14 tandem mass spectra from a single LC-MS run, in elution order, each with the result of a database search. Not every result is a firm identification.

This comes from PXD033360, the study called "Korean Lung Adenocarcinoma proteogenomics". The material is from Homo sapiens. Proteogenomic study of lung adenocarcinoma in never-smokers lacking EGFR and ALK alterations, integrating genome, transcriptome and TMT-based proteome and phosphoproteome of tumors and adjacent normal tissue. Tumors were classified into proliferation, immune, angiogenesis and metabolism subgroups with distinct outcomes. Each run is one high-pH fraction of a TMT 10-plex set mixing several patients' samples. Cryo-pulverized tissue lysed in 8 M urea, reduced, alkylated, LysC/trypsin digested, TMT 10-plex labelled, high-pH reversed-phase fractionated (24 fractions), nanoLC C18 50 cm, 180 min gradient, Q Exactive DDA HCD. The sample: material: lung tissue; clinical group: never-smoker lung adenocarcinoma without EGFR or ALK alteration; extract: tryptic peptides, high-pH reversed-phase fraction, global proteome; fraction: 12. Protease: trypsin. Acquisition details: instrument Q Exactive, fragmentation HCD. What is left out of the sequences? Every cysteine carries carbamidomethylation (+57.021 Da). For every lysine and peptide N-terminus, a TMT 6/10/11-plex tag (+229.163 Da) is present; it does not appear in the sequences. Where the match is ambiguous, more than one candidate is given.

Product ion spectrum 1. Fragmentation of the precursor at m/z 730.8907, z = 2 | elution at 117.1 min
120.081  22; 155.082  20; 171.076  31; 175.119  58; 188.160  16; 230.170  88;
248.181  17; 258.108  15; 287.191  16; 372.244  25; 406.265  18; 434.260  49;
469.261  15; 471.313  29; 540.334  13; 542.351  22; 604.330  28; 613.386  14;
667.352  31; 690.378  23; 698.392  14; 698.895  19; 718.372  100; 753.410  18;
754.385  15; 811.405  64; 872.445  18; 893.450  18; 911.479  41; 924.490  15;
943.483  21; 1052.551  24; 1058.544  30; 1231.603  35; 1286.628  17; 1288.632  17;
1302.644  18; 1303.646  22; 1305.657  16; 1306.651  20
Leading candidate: E(-18.01)QVANSAFVER (highly likely)
Backbone bonds with an ion: 6 of 10 | Order taken from the database: E1-Q2, A4-N5, S6-A7, V9-E10
Fragment ions:
m/z 175.12: y1
m/z 893.45: y8
m/z 469.26: b2
m/z 753.41: b5
m/z 911.48: b7
m/z 1058.54: b8
m/z 540.33: a3
m/z 120.08: immonium F
m/z 230.17: whole tag

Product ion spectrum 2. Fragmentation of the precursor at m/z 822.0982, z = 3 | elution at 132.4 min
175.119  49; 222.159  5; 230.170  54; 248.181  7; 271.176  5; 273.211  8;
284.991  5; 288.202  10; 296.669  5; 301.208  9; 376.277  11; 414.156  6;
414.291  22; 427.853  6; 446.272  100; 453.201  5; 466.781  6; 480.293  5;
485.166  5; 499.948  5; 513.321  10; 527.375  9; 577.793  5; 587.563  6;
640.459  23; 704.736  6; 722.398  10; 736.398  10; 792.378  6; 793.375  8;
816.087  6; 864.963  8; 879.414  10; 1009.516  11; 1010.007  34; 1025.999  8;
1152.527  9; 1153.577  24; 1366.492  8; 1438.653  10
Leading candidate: ALLLNRDGTQCLSGSSDGTIR isolated at M+1 (almost certain)
Backbone bonds with an ion: 13 of 20 | Protein's organism: Homo sapiens | Order taken from the database: N5-D7, G8-Q10, S15-D17, G18-T19
Fragment ions:
m/z 175.12: y1
m/z 288.20: y2
m/z 446.27: y4
m/z 792.38: y8
m/z 879.41: y9
m/z 1152.53: y11
m/z 1438.65: y14
m/z 301.21: b1
m/z 414.29: b2
m/z 527.38: b3
m/z 640.46: b4
m/z 513.32: b7²⁺
m/z 736.40: b11²⁺
m/z 864.96: b14²⁺
m/z 1009.52: b17²⁺
m/z 271.18: y2-NH3
m/z 273.21: a1
m/z 816.09: prec-NH3³⁺
m/z 230.17: whole tag
m/z 793.38: y8 M+1

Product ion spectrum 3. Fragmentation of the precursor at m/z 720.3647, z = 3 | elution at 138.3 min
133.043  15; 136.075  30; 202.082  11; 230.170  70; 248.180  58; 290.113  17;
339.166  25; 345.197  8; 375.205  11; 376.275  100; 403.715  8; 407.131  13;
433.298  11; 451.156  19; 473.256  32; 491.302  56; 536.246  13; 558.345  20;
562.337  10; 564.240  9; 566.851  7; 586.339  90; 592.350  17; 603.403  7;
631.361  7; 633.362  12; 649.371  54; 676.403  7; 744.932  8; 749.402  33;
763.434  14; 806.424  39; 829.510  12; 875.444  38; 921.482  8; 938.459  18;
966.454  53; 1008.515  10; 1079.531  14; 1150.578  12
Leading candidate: DAGIYGCLASNSAGTDK isolated at M+1 (almost certain)
Backbone bonds with an ion: 13 of 16 | Protein's organism: Homo sapiens | Order taken from the database: A2-G3, N11-A13
Fragment ions:
m/z 376.28: y1
m/z 491.30: y2
m/z 592.35: y3
m/z 649.37: y4
m/z 921.48: y7
m/z 1008.52: y8
m/z 345.20: b1
m/z 473.26: b3
m/z 586.34: b4
m/z 749.40: b5
m/z 806.42: b6
m/z 966.45: b7
m/z 1079.53: b8
m/z 1150.58: b9
m/z 631.36: y4-H2O
m/z 558.35: a4
m/z 938.46: a7
m/z 202.08: int(SN)
m/z 133.04: immonium C(cam)
m/z 136.08: immonium Y
m/z 230.17: whole tag

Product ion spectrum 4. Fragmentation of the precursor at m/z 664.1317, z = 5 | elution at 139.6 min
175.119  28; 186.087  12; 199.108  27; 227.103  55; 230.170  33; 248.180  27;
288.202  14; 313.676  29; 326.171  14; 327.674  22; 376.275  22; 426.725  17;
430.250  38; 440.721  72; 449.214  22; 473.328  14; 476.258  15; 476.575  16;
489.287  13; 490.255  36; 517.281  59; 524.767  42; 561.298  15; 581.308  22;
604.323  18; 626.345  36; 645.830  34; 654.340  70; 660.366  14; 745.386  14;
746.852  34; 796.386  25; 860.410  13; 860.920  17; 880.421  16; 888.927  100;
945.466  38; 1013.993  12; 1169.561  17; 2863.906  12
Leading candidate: AESHPEVS(-18.01)IEHLGQVVQCSREEGLVCR (highly likely)
Backbone bonds with an ion: 15 of 26 | Protein's organism: Homo sapiens | Order taken from the database: A1-E2, P5-E6, V16-E22, G23-C26
Fragment ions:
m/z 175.12: y1
m/z 604.32: y5
m/z 746.85: y12²⁺
m/z 796.39: y13²⁺
m/z 860.41: y14²⁺
m/z 888.93: y15²⁺
m/z 945.47: y16²⁺
m/z 1013.99: y17²⁺
m/z 1169.56: y20²⁺
m/z 430.25: b2
m/z 517.28: b3
m/z 654.34: b4
m/z 327.67: b4²⁺
m/z 440.72: b6²⁺
m/z 490.26: b7²⁺
m/z 524.77: b8²⁺
m/z 581.31: b9²⁺
m/z 645.83: b10²⁺
m/z 476.58: b11³⁺
m/z 489.29: a3
m/z 626.35: a4
m/z 186.09: int(GQ)
m/z 199.11: int(PE-CO)
m/z 227.10: int(PE)
m/z 326.17: int(PEV)
m/z 449.21: int(S(-18.01)IEH)
m/z 230.17: whole tag

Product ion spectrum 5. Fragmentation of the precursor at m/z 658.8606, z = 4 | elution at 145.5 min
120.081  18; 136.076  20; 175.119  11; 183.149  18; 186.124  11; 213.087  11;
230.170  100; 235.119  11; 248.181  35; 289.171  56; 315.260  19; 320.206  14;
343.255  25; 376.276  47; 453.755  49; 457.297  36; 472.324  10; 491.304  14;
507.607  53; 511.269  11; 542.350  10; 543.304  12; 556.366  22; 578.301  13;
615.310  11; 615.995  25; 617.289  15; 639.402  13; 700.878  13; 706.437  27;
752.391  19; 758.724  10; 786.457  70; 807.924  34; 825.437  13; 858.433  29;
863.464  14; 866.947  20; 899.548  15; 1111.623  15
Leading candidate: INVTEIPDTLREDQMRDK isolated at M+1 (almost certain)
Backbone bonds with an ion: 10 of 17 | Protein's organism: Homo sapiens | Order taken from the database: T4-E5, P7-D8, T9-E12, Q14-R16
Fragment ions:
m/z 376.28: y1
m/z 491.30: y2
m/z 453.76: y5²⁺
m/z 511.27: y6²⁺
m/z 507.61: y10³⁺
m/z 866.95: y12²⁺
m/z 578.30: y12³⁺
m/z 616.00: y13³⁺
m/z 343.26: b1
m/z 457.30: b2
m/z 556.37: b3
m/z 786.46: b5
m/z 899.55: b6
m/z 1111.62: b8
m/z 863.46: b13²⁺
m/z 752.39: y10-NH3²⁺
m/z 858.43: y12-NH3²⁺
m/z 639.40: b4-H2O
m/z 315.26: a1
m/z 213.09: int(PD)
m/z 230.17: whole tag

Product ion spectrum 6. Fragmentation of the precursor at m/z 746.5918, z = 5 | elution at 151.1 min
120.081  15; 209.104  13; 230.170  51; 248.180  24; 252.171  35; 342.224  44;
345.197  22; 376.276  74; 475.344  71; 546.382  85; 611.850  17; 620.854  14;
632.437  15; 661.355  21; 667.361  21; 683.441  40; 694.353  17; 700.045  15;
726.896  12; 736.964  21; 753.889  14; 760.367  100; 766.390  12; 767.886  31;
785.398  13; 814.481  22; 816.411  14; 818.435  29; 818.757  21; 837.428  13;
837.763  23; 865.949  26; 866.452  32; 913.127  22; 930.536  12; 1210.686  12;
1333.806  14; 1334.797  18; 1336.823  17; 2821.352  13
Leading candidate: SQAEDVRVEGSFPVTM(+15.99)LPGDGVGPELMHAVK isolated at M+2 (more likely than not); alternatively SQAEDVRVEGSFPVTMLP(+15.99)GDGVGPELMHAVK isolated at M+2 (less likely)
Protein's organism: Homo sapiens
Fragment ions for the leading candidate:
m/z 376.28: y1
m/z 475.34: y2
m/z 546.38: y3
m/z 683.44: y4
m/z 342.22: y4²⁺
m/z 814.48: y5
m/z 1210.69: y9
m/z 818.44: y14²⁺
m/z 760.37: b5
m/z 694.35: b11²⁺
m/z 767.89: b12²⁺
m/z 816.41: b13²⁺
m/z 865.95: b14²⁺
m/z 209.10: int(HA)
m/z 120.08: immonium F
m/z 230.17: whole tag
m/z 866.45: b14²⁺ M+1

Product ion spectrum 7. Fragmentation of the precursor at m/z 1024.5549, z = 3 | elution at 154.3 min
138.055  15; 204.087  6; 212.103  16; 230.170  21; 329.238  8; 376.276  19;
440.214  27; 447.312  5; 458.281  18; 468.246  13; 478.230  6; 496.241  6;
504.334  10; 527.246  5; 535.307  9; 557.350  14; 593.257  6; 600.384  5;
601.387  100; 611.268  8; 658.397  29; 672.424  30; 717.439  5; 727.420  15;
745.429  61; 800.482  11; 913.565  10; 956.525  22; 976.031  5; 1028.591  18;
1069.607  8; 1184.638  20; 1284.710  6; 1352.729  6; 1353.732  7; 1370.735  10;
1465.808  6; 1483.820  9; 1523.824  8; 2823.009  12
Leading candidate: VEVTSPNLDVSLPSM(+15.99)EVDIQAPGAK isolated at M+1 (highly likely); alternatively VEVTSPNLDVSLP(+15.99)SMEVDIQAPGAK isolated at M+1 (less likely)
Backbone bonds with an ion: 18 of 24 | Protein's organism: Homo sapiens | Order taken from the database: P6-N7, V10-S11, P13-V17
Fragment ions for the leading candidate:
m/z 376.28: y1
m/z 447.31: y2
m/z 504.33: y3
m/z 601.39: y4
m/z 672.42: y5
m/z 800.48: y6
m/z 913.57: y7
m/z 1028.59: y8
m/z 329.24: b1
m/z 458.28: b2
m/z 557.35: b3
m/z 658.40: b4
m/z 745.43: b5
m/z 956.53: b7
m/z 1069.61: b8
m/z 1184.64: b9
m/z 1370.74: b11
m/z 1483.82: b12
m/z 1523.82: y13-CH4SO
m/z 727.42: b5-H2O
m/z 1352.73: b11-H2O
m/z 1465.81: b12-H2O
m/z 717.44: a5
m/z 212.10: int(PN)
m/z 440.21: int(PNLD)
m/z 230.17: whole tag
m/z 1353.73: b11-H2O M+1

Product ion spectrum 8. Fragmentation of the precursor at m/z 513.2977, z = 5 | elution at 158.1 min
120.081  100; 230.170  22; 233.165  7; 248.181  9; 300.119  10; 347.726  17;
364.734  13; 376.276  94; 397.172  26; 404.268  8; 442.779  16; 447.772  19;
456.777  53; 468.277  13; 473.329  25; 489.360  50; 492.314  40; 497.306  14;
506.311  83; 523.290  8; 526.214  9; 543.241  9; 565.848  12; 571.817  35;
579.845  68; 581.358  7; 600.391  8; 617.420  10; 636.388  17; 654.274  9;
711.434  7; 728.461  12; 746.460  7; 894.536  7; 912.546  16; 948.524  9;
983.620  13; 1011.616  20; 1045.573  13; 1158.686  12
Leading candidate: RTVAAPSVFIFPPSDEQLK isolated at M+2 (almost certain)
Backbone bonds with an ion: 12 of 18 | Protein's organism: Homo sapiens | Order taken from the database: R1-A5, P6-S7, S14-D15
Fragment ions:
m/z 376.28: y1
m/z 489.36: y2
m/z 617.42: y3
m/z 746.46: y4
m/z 948.52: y6
m/z 1045.57: y7
m/z 523.29: y7²⁺
m/z 571.82: y8²⁺
m/z 728.46: b5
m/z 364.73: b5²⁺
m/z 912.55: b7
m/z 456.78: b7²⁺
m/z 1011.62: b8
m/z 506.31: b8²⁺
m/z 1158.69: b9
m/z 579.85: b9²⁺
m/z 636.39: b10²⁺
m/z 600.39: y3-NH3
m/z 711.43: b5-NH3
m/z 894.54: b7-H2O
m/z 447.77: b7-H2O²⁺
m/z 497.31: b8-H2O²⁺
m/z 983.62: a8
m/z 300.12: int(PSD)
m/z 397.17: int(PPSD)
m/z 526.21: int(PPSDE)
m/z 654.27: int(PPSDEQ)
m/z 120.08: immonium F
m/z 230.17: whole tag

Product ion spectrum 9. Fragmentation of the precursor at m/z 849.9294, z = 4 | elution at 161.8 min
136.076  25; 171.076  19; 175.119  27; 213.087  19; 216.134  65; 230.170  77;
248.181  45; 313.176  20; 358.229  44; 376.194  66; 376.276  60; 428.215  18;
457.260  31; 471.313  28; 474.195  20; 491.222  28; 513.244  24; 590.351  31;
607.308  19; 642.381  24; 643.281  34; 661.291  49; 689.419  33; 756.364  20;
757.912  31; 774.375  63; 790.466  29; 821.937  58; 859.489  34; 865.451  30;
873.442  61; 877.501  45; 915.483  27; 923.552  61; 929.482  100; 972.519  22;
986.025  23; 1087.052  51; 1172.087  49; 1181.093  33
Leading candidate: QLYEE(-18.01)EIRELQSQISDTSVVLSM(+15.99)DNSR (less likely); alternatively QLYEEE(-18.01)IRELQSQISDTSVVLSM(+15.99)DNSR (less likely); alternatively QLYEEEIRE(-18.01)LQSQISDTSVVLSM(+15.99)DNSR (less likely); alternatively QLYE(-18.01)EEIRELQSQISDTSVVLSM(+15.99)DNSR (less likely)
Fragment ions for the leading candidate:
m/z 175.12: y1
m/z 376.19: y3
m/z 491.22: y4
m/z 358.23: b1
m/z 471.31: b2
m/z 757.91: b10²⁺
m/z 821.94: b11²⁺
m/z 865.45: b12²⁺
m/z 929.48: b13²⁺
m/z 986.03: b14²⁺
m/z 1087.05: b16²⁺
m/z 1181.09: b18²⁺
m/z 474.20: y4-NH3
m/z 661.29: y6-CH4SO
m/z 774.38: y7-CH4SO
m/z 873.44: y8-CH4SO
m/z 972.52: y9-CH4SO
m/z 1172.09: b18-H2O²⁺
m/z 136.08: immonium Y
m/z 230.17: whole tag

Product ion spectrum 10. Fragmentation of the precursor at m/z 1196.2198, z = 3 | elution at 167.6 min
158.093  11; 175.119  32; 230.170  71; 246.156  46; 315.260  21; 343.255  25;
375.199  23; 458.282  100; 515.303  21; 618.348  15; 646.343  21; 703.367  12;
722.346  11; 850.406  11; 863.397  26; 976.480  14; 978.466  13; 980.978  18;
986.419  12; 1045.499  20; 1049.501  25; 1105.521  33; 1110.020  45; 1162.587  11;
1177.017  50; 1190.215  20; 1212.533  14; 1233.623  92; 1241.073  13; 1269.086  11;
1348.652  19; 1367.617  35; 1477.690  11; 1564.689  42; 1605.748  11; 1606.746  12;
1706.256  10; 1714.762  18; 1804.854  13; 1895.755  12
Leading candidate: LDGMGCLEFDEERAQQEDALAQQAFEEAR isolated at M+1 (almost certain)
Backbone bonds with an ion: 24 of 28 | Protein's organism: Homo sapiens | Order taken from the database: F9-D10, A14-Q15, A24-E26
Fragment ions:
m/z 175.12: y1
m/z 246.16: y2
m/z 375.20: y3
m/z 722.35: y6
m/z 850.41: y7
m/z 978.47: y8
m/z 1049.50: y9
m/z 1162.59: y10
m/z 1233.62: y11
m/z 1348.65: y12
m/z 1477.69: y13
m/z 1605.75: y14
m/z 1804.85: y16
m/z 980.98: y17²⁺
m/z 1045.50: y18²⁺
m/z 1110.02: y19²⁺
m/z 1241.07: y21²⁺
m/z 1564.69: y27²⁺
m/z 343.26: b1
m/z 458.28: b2
m/z 515.30: b3
m/z 646.34: b4
m/z 703.37: b5
m/z 863.40: b6
m/z 976.48: b7
m/z 1105.52: b8
m/z 1367.62: b10
m/z 1177.02: b18²⁺
m/z 1212.53: b19²⁺
m/z 1269.09: b20²⁺
m/z 1706.26: b28²⁺
m/z 158.09: y1-NH3
m/z 315.26: a1
m/z 618.35: a4
m/z 1190.22: prec-NH3³⁺
m/z 230.17: whole tag
m/z 1606.75: y14 M+1

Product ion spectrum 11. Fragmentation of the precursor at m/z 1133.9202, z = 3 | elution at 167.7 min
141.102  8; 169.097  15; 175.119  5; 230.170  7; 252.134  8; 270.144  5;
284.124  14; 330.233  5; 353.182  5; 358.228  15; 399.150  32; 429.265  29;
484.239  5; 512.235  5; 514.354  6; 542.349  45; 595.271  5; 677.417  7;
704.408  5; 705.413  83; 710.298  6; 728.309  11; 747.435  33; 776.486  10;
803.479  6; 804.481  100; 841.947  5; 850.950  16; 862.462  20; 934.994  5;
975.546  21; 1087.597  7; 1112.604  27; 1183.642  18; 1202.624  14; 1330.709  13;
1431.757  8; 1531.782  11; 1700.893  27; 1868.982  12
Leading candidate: QAIYVPADDLTDPAPATTFAHLDATTVLSR (almost certain)
Backbone bonds with an ion: 17 of 29 | Protein's organism: Homo sapiens | Order taken from the database: P6-D8, L10-D12, P13-A14, P15-T17, A24-S29
Fragment ions:
m/z 175.12: y1
m/z 747.44: y7
m/z 862.46: y8
m/z 975.55: y9
m/z 1112.60: y10
m/z 1183.64: y11
m/z 1330.71: y12
m/z 1431.76: y13
m/z 1700.89: y16
m/z 850.95: y16²⁺
m/z 1868.98: y18
m/z 934.99: y18²⁺
m/z 358.23: b1
m/z 429.27: b2
m/z 542.35: b3
m/z 705.41: b4
m/z 804.48: b5
m/z 1087.60: b8
m/z 1202.62: b9
m/z 1531.78: b12
m/z 841.95: y16-H2O²⁺
m/z 330.23: a1
m/z 514.35: a3
m/z 677.42: a4
m/z 776.49: a5
m/z 141.10: int(PA-CO)
m/z 169.10: int(PA)
m/z 252.13: int(PAT-H2O)
m/z 270.14: int(PAT)
m/z 284.12: int(PAD)
m/z 399.15: int(PADD)
m/z 512.24: int(PADDL)
m/z 230.17: whole tag

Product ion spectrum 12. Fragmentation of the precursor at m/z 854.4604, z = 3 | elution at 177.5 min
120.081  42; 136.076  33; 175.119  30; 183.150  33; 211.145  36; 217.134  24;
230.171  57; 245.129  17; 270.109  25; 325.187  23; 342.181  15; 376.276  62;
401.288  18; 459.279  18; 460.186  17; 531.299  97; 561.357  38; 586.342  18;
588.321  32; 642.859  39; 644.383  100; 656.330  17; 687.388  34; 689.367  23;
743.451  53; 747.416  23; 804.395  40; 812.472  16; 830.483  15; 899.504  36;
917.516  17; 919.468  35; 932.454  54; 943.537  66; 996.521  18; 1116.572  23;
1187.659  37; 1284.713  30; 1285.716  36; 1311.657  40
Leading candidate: SVDLVSSVDGSPPFPVSLSWVR isolated at M+2 (highly likely)
Backbone bonds with an ion: 10 of 21 | Protein's organism: Homo sapiens | Order taken from the database: S1-D3, V8-S11, P13-F14, P15-V16, S17-V21
Fragment ions:
m/z 175.12: y1
m/z 747.42: y6
m/z 943.54: y8
m/z 1187.66: y10
m/z 1284.71: y11
m/z 642.86: y11²⁺
m/z 531.30: b3
m/z 644.38: b4
m/z 743.45: b5
m/z 830.48: b6
m/z 917.52: b7
m/z 812.47: b6-H2O
m/z 899.50: b7-H2O
m/z 217.13: int(PF-CO)
m/z 245.13: int(PF)
m/z 342.18: int(PPF)
m/z 120.08: immonium F
m/z 230.17: whole tag
m/z 1285.72: y11 M+1

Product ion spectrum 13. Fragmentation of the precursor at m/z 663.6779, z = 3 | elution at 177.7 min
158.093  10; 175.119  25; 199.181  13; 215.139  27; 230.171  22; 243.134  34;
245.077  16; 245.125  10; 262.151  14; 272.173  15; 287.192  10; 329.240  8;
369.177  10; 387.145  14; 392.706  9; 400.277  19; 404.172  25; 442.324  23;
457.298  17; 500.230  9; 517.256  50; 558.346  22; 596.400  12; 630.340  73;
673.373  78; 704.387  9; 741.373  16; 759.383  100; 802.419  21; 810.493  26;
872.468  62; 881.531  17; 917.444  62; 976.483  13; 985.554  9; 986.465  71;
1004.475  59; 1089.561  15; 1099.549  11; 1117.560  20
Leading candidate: GLGTDEDSLIEIICS(-18.01)R (highly likely)
Backbone bonds with an ion: 14 of 15 | Order taken from the database: C14-S15
Fragment ions:
m/z 175.12: y1
m/z 404.17: y3
m/z 517.26: y4
m/z 630.34: y5
m/z 759.38: y6
m/z 872.47: y7
m/z 985.55: y8
m/z 287.19: b1
m/z 400.28: b2
m/z 457.30: b3
m/z 558.35: b4
m/z 673.37: b5
m/z 802.42: b6
m/z 917.44: b7
m/z 1004.48: b8
m/z 1117.56: b9
m/z 158.09: y1-NH3
m/z 387.15: y3-NH3
m/z 500.23: y4-NH3
m/z 741.37: y6-H2O
m/z 986.47: b8-H2O
m/z 1099.55: b9-H2O
m/z 976.48: a8
m/z 1089.56: a9
m/z 215.14: int(IE-CO)
m/z 243.13: int(IE)
m/z 245.08: int(DE)
m/z 230.17: whole tag

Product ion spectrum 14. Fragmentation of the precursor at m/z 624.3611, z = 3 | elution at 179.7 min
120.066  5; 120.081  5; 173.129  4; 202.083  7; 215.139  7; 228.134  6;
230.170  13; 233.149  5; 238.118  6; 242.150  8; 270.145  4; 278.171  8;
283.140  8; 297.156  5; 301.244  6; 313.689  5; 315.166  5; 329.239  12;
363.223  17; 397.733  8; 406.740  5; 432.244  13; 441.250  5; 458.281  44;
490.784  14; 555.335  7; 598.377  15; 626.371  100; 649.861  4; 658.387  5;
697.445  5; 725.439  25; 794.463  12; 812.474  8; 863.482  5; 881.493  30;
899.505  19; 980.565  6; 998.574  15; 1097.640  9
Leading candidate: VEPAVSSVVNSIQVLT (almost certain)
Backbone bonds with an ion: 11 of 15 | Protein's organism: Homo sapiens | Order taken from the database: N10-V14
Fragment ions:
m/z 120.07: y1
m/z 233.15: y2
m/z 329.24: b1
m/z 458.28: b2
m/z 555.34: b3
m/z 626.37: b4
m/z 725.44: b5
m/z 812.47: b6
m/z 899.51: b7
m/z 998.57: b8
m/z 1097.64: b9
m/z 215.14: y2-H2O
m/z 794.46: b6-H2O
m/z 881.49: b7-H2O
m/z 980.57: b8-H2O
m/z 301.24: a1
m/z 598.38: a4
m/z 697.45: a5
m/z 202.08: int(NS)
m/z 228.13: int(QV)
m/z 242.15: int(IQ)
m/z 297.16: int(NSI-H2O)
m/z 315.17: int(NSI)
m/z 230.17: whole tag